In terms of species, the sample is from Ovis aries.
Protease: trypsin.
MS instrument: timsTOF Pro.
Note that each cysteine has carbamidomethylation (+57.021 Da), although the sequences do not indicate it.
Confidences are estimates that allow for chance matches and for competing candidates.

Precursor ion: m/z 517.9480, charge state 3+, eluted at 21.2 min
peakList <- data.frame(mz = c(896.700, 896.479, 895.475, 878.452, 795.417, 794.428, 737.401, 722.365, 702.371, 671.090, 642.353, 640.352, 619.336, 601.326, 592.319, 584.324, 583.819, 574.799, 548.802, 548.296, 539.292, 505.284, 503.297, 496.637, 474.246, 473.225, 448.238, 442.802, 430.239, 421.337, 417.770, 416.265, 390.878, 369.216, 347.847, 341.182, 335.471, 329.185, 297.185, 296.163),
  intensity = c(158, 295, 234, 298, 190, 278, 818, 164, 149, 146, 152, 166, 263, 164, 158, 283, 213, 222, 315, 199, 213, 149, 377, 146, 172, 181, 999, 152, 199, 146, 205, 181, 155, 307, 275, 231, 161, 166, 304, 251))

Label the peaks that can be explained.
416.265	y4
503.297	y5 +S
640.352	y6 +H
737.401	y7 +P
794.428	y8 +G
895.475	y9 +T
448.238	y9^2
548.296	y11^2 +SL
583.819	y12^2 +A
619.336	y13^2 +A
878.452	y9-NH3
539.292	y11-H2O^2
329.185	internal-SIAG
369.216	internal-LTGP
584.324	y12^2 isotope

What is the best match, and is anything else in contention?
SNLAASLTGPHSIAGR
How sure: 0.99
Competing matches: none